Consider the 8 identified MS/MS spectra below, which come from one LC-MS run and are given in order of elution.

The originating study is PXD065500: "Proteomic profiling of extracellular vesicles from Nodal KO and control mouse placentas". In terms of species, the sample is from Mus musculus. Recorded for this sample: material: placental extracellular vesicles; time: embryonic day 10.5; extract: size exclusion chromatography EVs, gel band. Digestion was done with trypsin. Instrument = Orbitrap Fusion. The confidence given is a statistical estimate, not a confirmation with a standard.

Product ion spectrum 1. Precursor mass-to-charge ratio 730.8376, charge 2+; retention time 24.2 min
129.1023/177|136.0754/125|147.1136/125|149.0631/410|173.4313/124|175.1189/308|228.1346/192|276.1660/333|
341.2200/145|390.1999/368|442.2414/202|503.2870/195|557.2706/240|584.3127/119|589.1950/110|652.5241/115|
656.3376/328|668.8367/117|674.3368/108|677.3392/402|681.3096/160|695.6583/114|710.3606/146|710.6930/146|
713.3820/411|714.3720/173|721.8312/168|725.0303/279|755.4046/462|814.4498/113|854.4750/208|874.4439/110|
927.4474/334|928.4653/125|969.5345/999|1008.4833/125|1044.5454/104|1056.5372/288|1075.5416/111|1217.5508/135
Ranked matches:
#1 VGSC[+58.0055]SDVVVDHASK - 0.90
Precursor neutral mass: 1459.661 Da
Peaks accounted for: y1+ +K at 147.1136, y4+ +HAS at 442.2414, y5+ +D at 557.2706, y6+ +V at 656.3376, y7+ +V at 755.4046, y8+ +V at 854.4750, y10+ +SD at 1056.5372, y11+ +C[+58.0055] at 1217.5508, y13++ +GS at 681.3096, b6-H2O+ at 589.1950, a2+ at 129.1023, p-H2O++ at 721.8312

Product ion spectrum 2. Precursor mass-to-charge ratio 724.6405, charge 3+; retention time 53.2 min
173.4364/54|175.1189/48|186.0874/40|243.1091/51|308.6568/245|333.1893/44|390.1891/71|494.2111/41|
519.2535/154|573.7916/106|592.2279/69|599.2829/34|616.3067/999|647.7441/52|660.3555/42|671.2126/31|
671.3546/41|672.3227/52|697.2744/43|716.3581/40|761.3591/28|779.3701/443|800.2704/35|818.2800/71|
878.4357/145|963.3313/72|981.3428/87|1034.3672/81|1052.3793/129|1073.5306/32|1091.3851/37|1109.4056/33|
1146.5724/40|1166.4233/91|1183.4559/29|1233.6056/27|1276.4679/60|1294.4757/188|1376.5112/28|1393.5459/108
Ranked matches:
#1 ENEC[+58.0055]HFYAGGQVYPGEASR - 0.90
Precursor neutral mass: 2170.900 Da
Peaks accounted for: y1+ +R at 175.1189, y3+ +AS at 333.1893, y5+ +GE at 519.2535, y6+ +P at 616.3067, y6++ at 308.6568, y7+ +Y at 779.3701, y7++ at 390.1891, y8+ +V at 878.4357, b5+ at 671.2126, b6+ +F at 818.2800, b7+ +Y at 981.3428, b8+ +A at 1052.3793, b9+ +G at 1109.4056, b10+ +G at 1166.4233, b11+ +Q at 1294.4757, b11++ at 647.7441, b12+ +V at 1393.5459, b12++ at 697.2744, y6-NH3+ at 599.2829, y7-H2O+ at 761.3591, b6-H2O+ at 800.2704, b7-H2O+ at 963.3313, b8-H2O+ at 1034.3672, b9-H2O+ at 1091.3851, b11-H2O+ at 1276.4679, internal-GQ at 186.0874, internal-GGQ at 243.1091

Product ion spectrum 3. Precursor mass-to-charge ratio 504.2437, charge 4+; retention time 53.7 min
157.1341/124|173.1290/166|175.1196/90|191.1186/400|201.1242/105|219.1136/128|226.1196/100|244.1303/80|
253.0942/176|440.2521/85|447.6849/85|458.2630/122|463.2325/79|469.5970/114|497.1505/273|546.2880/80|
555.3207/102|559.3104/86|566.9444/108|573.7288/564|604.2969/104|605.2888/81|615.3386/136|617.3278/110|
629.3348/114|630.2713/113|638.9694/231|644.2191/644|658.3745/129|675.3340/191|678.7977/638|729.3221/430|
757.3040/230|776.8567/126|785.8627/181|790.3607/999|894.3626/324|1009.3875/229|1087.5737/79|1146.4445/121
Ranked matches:
#1 VTDKLTPIHDHIFC[+58.0055]C[+58.0055]R - 0.90
Precursor neutral mass: 2012.946 Da
Peaks accounted for: y1+ +R at 175.1196, y3+ +C[+58.0055]C[+58.0055] at 497.1505, y4+ +F at 644.2191, y5+ +I at 757.3040, y6+ +H at 894.3626, y6++ at 447.6849, y7+ +D at 1009.3875, y8+ +H at 1146.4445, y8++ at 573.7288, y9++ +I at 630.2713, y10++ +P at 678.7977, y11++ +T at 729.3221, y12++ +L at 785.8627, y13+++ +K at 566.9444, y14+++ +D at 605.2888, y15+++ +T at 638.9694, b2+ +VT at 201.1242, b6+ at 658.3745, b11++ at 629.3348, y12-H2O++ at 776.8567, a2+ at 173.1290, internal-DK at 244.1303, internal-HD at 253.0942, internal-TDKL at 458.2630, internal-PIHD at 463.2325

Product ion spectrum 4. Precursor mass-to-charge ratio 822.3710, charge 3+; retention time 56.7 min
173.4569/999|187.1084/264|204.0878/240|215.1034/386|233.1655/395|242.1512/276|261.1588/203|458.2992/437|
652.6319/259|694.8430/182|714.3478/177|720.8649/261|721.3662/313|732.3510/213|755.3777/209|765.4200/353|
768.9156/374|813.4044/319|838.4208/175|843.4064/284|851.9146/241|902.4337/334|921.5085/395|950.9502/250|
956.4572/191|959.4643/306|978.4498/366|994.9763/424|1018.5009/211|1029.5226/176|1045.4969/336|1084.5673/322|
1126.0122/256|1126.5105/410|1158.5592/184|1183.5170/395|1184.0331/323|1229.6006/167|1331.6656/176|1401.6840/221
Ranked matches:
#1 VDC[+58.0055]TANTNTC[+58.0055]NKYGVSGYPTLK - 0.90
Precursor neutral mass: 2464.091 Da
Peaks accounted for: y4+ at 458.2992, y7+ +SGY at 765.4200, y9+ +GV at 921.5085, y10+ +Y at 1084.5673, y15++ at 851.9146, y16++ +T at 902.4337, y17++ +N at 959.4643, y18++ +A at 994.9763, y19++ +T at 1045.4969, y20++ +C[+58.0055] at 1126.0122, y21++ +D at 1183.5170, b2+ +VD at 215.1034, y15-NH3++ at 843.4064, y17-NH3++ at 950.9502, a2+ at 187.1084, y20++ M+1 at 1126.5105, y21++ M+1 at 1184.0331

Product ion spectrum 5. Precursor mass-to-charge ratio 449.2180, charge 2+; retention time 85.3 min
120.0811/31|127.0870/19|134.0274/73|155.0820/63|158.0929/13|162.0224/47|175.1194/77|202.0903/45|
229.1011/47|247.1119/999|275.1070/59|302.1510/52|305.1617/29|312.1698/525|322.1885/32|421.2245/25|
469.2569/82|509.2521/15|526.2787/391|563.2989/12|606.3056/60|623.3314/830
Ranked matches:
#1 C[+58.0055]LPGFFR - 0.90
Precursor neutral mass: 896.421 Da
Peaks accounted for: y1+ +R at 175.1194, y2+ +F at 322.1885, y3+ +F at 469.2569, y4+ +G at 526.2787, y5+ +P at 623.3314, y5++ at 312.1698, b2+ +C[+58.0055]L at 275.1070, y1-NH3+ at 158.0929, y2-NH3+ at 305.1617, y4-NH3+ at 509.2521, y5-NH3+ at 606.3056, a1+ at 134.0274, a2+ at 247.1119, internal-PG-CO at 127.0870, internal-PG at 155.0820, internal-PGF at 302.1510, F immonium at 120.0811

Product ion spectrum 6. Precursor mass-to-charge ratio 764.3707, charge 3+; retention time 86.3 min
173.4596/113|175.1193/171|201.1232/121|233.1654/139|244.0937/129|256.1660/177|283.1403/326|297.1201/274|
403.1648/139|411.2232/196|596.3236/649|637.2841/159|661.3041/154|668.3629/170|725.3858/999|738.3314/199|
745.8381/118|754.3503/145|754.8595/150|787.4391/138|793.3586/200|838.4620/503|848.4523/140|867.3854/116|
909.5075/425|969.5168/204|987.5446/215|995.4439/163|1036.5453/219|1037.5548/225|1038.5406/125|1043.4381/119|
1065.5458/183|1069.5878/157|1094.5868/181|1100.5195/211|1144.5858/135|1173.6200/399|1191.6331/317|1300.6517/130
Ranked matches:
#1 LC[+58.0055]QFSGVYGSPGQAIGGTVTYK - 0.90
Precursor neutral mass: 2290.090 Da
Peaks accounted for: y3+ +TYK at 411.2232, y6+ +GTV at 668.3629, y7+ +G at 725.3858, y8+ +I at 838.4620, y9+ +A at 909.5075, y10+ +Q at 1037.5548, y11+ +G at 1094.5868, y12+ +P at 1191.6331, y12++ at 596.3236, b3+ +LC[+58.0055]Q at 403.1648, b7+ at 793.3586, y12-H2O+ at 1173.6200, b9-H2O+ at 995.4439, internal-TV at 201.1232, internal-PGQ at 283.1403, y10+ M+1 at 1038.5406

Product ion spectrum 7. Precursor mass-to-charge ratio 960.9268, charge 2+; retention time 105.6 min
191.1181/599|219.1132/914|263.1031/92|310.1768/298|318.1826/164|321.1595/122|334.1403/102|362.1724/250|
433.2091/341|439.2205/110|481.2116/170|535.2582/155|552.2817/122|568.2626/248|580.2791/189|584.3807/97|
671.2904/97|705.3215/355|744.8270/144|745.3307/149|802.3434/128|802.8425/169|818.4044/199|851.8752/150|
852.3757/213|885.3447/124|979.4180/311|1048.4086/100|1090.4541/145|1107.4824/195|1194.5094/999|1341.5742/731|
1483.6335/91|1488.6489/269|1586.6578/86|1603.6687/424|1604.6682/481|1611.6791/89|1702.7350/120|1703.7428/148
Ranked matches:
#1 AFVDFFSQC[+58.0055]LHEEYK - 0.90
Precursor neutral mass: 1919.839 Da
Peaks accounted for: y2+ +YK at 310.1768, y3+ +E at 439.2205, y4+ +E at 568.2626, y5+ +H at 705.3215, y6+ +L at 818.4044, y7+ +C[+58.0055] at 979.4180, y8+ +Q at 1107.4824, y9+ +S at 1194.5094, y10+ +F at 1341.5742, y10++ at 671.2904, y11+ +F at 1488.6489, y11++ at 744.8270, y12+ +D at 1603.6687, y12++ at 802.3434, y13+ +V at 1702.7350, y13++ at 851.8752, b2+ +AF at 219.1132, b3+ +V at 318.1826, b4+ +D at 433.2091, b5+ +F at 580.2791, b13+ at 1611.6791, y7-H2O++ at 481.2116, y8-NH3+ at 1090.4541, y12-NH3+ at 1586.6578, a2+ at 191.1181, a5+ at 552.2817, internal-DF at 263.1031, internal-FVD at 362.1724, y11++ M+1 at 745.3307, y12++ M+1 at 802.8425, y13++ M+1 at 852.3757, y12+ M+1 at 1604.6682, y13+ M+1 at 1703.7428

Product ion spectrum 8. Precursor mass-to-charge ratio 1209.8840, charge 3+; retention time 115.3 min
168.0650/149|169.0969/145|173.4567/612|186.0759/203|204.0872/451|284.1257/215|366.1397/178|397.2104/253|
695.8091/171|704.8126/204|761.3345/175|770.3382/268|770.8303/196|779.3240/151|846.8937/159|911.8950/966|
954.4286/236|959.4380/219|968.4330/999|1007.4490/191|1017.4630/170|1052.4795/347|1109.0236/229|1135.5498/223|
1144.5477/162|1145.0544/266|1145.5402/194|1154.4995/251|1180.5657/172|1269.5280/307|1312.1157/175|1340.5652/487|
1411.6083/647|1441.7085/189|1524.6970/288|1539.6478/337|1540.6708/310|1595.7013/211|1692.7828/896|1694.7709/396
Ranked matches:
#1 KAHC[+58.0055]LSEVEHDTMPADLPAIAADFVEDQEVC[+58.0055]K - 0.90
Precursor neutral mass: 3626.630 Da
Peaks accounted for: y6+ at 779.3240, y8+ +VE at 1007.4490, y9+ +F at 1154.4995, y10+ +D at 1269.5280, y11+ +A at 1340.5652, y12+ +A at 1411.6083, y13+ +I at 1524.6970, y14+ +A at 1595.7013, y15+ +P at 1692.7828, y15++ at 846.8937, b12++ at 704.8126, b13+ +M at 1539.6478, b13++ at 770.3382, b16++ +PAD at 911.8950, b17++ +L at 968.4330, b19++ +PA at 1052.4795, b20++ +I at 1109.0236, b21++ +A at 1144.5477, b12-H2O++ at 695.8091, b17-H2O++ at 959.4380, b21-H2O++ at 1135.5498, internal-PA at 169.0969, internal-PAD at 284.1257, internal-PADL at 397.2104, b13++ M+1 at 770.8303, b21++ M+1 at 1145.0544, b21++ M+2 at 1145.5402, b13+ M+1 at 1540.6708